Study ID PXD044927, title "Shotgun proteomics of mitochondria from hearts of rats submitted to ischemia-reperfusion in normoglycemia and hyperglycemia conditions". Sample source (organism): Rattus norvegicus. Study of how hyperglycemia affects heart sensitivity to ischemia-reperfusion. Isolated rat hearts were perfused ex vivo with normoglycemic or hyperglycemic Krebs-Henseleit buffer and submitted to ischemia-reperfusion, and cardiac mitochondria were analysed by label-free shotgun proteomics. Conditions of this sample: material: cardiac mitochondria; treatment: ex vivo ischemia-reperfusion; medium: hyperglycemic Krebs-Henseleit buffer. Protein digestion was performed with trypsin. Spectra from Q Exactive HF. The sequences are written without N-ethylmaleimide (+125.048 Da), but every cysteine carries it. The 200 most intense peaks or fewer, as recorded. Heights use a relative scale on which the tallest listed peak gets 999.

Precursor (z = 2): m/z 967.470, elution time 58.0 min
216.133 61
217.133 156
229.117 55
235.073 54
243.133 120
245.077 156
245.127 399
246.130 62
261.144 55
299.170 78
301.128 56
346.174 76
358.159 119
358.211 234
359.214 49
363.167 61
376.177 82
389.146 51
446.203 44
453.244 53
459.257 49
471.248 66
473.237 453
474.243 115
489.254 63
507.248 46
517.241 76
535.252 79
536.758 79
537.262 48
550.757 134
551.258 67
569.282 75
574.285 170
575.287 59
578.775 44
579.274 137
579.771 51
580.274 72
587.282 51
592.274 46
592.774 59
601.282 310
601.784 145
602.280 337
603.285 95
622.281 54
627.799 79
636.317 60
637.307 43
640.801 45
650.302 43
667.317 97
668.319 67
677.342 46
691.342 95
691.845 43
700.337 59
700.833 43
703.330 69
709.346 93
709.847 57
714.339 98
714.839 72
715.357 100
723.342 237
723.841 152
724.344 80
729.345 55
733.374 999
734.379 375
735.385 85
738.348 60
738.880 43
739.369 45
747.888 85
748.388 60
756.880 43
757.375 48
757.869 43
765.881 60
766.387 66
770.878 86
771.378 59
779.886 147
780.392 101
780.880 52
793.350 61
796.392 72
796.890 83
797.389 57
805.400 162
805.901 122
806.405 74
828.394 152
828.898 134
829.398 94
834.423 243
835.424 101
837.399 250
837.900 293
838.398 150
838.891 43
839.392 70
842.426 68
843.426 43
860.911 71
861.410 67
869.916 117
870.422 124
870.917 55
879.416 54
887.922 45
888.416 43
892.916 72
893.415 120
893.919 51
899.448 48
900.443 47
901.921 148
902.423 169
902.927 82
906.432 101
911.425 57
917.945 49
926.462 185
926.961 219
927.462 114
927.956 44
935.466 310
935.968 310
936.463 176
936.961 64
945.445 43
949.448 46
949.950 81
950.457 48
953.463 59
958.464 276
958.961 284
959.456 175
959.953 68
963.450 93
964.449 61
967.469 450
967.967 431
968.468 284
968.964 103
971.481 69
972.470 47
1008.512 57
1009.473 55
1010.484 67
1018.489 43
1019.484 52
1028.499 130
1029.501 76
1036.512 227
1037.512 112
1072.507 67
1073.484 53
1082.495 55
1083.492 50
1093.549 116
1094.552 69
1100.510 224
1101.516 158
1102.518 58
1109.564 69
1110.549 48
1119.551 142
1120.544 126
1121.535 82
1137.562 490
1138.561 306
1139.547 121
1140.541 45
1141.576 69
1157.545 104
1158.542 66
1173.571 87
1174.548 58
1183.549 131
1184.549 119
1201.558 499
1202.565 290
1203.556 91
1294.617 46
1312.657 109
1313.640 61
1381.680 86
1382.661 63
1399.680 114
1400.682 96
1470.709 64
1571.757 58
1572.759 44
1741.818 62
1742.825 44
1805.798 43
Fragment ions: 261.144 = y2; 489.254 = y4; 636.317 = y5; 733.374 = y6; 834.423 = y7; 971.481 = y8; 1028.499 = y9; 1141.576 = y10; 1312.657 = y12; 1399.680 = y13; 700.337 = y13^2; 1470.709 = y14; 1571.757 = y15; 216.133 = b2; 363.167 = b3; 535.252 = b5; 622.281 = b6; 793.350 = b8; 906.432 = b9; 963.450 = b10; 1100.510 = b11; 550.757 = b11^2; 1201.558 = b12; 601.282 = b12^2; 723.342 = b14^2; 779.886 = b15^2; 837.399 = b16^2; 901.921 = b17^2; 243.133 = y2-H2O; 358.159 = y3-H2O; 471.248 = y4-H2O; 715.357 = y6-H2O; 953.463 = y8-H2O; 1010.484 = y9-H2O; 1294.617 = y12-H2O; 1381.680 = y13-H2O; 1382.661 = y13-NH3; 691.342 = y13-H2O^2; 299.170 = b3-CH4SO; 446.203 = b4-H2O; 517.241 = b5-H2O; 729.345 = b8-CH4SO; 899.448 = b10-CH4SO; 945.445 = b10-H2O; 1036.512 = b11-CH4SO; 1082.495 = b11-H2O; 1137.562 = b12-CH4SO; 1183.549 = b12-H2O; 592.274 = b12-H2O^2; 592.774 = b12-NH3^2; 640.801 = b13-H2O^2; 714.339 = b14-H2O^2; 770.878 = b15-H2O^2; 828.394 = b16-H2O^2; 892.916 = b17-H2O^2; 893.415 = b17-NH3^2; 935.466 = precursor-CH4SO^2; 958.464 = precursor-H2O^2; 967.469 = precursor^2; 217.133 = internal PF-CO; 229.117 = internal LD; 235.073 = internal SM[+15.9949]; 245.077 = internal DE; 245.127 = internal PF; 346.174 = internal TPF; 358.211 = internal PFL; 459.257 = internal TPFL; 473.237 = internal PFLD; 602.280 = internal PFLDE; 246.130 = internal PF M+1; 359.214 = internal PFL M+1; 474.243 = internal PFLD M+1; 551.258 = b11^2 M+1; 601.784 = b12^2 M+1; 603.285 = internal PFLDE M+1; 691.845 = y13-H2O^2 M+1; 700.833 = y13^2 M+1; 714.839 = b14-H2O^2 M+1; 723.841 = b14^2 M+1; 724.344 = b14^2 M+2; 734.379 = y6 M+1; 735.385 = y6 M+2; 771.378 = b15-H2O^2 M+1; 780.392 = b15^2 M+1; 828.898 = b16-H2O^2 M+1; 829.398 = b16-H2O^2 M+2; 835.424 = y7 M+1; 837.900 = b16^2 M+1; 838.398 = b16^2 M+2; 893.919 = b17-NH3^2 M+1; 900.443 = b10-CH4SO M+1; 902.423 = b17^2 M+1; 902.927 = b17^2 M+2; 935.968 = precursor-CH4SO^2 M+1; 936.463 = precursor-CH4SO^2 M+2; 936.961 = precursor-CH4SO^2 M+3; 958.961 = precursor-H2O^2 M+1; 959.456 = precursor-H2O^2 M+2; 959.953 = precursor-H2O^2 M+3; 964.449 = b10 M+1; 967.967 = precursor^2 M+1; 968.468 = precursor^2 M+2; 968.964 = precursor^2 M+3; 1029.501 = y9 M+1; 1037.512 = b11-CH4SO M+1; 1083.492 = b11-H2O M+1; 1101.516 = b11 M+1; 1102.518 = b11 M+2; 1138.561 = b12-CH4SO M+1; 1184.549 = b12-H2O M+1; 1202.565 = b12 M+1; 1400.682 = y13 M+1; 1572.759 = y15 M+1
ID: KSM[+15.9949]TASGNLGHTPFLDEL, probability 99%
Cleavages seen: 15 of 17
From protein: Cytochrome b-c1 complex subunit 2, mitochondrial (Uqcrc2, P32551)
Location: 435-452
Observed mass: 1932.925 Da
Stretches of unproven order: K1-S2, G7-N8